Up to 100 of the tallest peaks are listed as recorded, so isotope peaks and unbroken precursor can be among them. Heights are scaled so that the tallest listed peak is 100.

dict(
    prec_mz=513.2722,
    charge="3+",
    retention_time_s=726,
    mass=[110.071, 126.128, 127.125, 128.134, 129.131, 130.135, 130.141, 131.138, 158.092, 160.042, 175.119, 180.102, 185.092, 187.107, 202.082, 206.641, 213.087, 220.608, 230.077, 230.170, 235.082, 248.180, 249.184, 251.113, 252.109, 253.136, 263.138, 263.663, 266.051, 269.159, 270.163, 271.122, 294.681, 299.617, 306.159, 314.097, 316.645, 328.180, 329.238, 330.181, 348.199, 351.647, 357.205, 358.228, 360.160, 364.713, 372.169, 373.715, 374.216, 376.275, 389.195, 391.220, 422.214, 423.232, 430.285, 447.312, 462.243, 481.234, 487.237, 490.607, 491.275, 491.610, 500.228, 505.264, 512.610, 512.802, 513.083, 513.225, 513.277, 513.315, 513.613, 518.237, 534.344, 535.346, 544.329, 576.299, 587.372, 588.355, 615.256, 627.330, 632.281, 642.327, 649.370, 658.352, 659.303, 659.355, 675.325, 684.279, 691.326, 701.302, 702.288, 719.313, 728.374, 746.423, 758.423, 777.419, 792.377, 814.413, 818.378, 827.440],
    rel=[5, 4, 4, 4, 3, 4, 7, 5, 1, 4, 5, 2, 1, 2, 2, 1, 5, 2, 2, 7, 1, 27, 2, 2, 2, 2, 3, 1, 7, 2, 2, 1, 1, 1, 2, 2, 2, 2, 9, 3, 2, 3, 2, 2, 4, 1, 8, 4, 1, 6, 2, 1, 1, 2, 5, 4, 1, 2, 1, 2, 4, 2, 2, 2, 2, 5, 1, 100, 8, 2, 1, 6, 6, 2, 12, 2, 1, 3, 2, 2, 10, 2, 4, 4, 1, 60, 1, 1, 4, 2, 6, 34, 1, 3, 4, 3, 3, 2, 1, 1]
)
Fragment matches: y1 = 376.275 | y2 = 447.312 | y3 = 534.344 | y4 = 649.370 | y5 = 746.423 | y5^2 = 373.715 | b1 = 358.228 | b2 = 505.264 | b3 = 576.299 | b4 = 691.326 | b5 = 792.377 | y2-NH3 = 430.285 | y5-H2O^2 = 364.713 | b4-CH4SO = 627.330 | b5-CH4SO = 728.374 | whole tag = 230.170 | tag reporter = 126.128 | tag reporter = 127.125 | tag reporter = 128.134 | tag reporter = 129.131 | tag reporter = 130.135 | tag reporter = 130.141 | tag reporter = 131.138 | y5^2 M+1 = 374.216 | y3 M+1 = 535.346
Assignment: [TMT6plex]-QM[Oxidation]ADTPDSAK[TMT6plex]
Conf.: probable, 90%
Next best: nothing close
PTMs: a TMT 6/10/11-plex tag on the N-terminus, oxidation on M2 and a TMT 6/10/11-plex tag on K10
Elemental formula: C58[13C]8H110N14[15N]2O23S
Theoretical neutral mass: 1536.7860 Da
Mass error: +5.7 ppm
Explained intensity: 18%
Bonds covered: 9 of 9
Measured neutral mass: 1536.795 Da
Stretches of unproven order: none

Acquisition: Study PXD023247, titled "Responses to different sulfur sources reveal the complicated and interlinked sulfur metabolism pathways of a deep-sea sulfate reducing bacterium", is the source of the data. Species: Oceanidesulfovibrio marinus. The sample: run type: fraction series; strain: CS1; material: cells. Digested with trypsin. Instrument: Q Exactive Plus (fragmentation by HCD).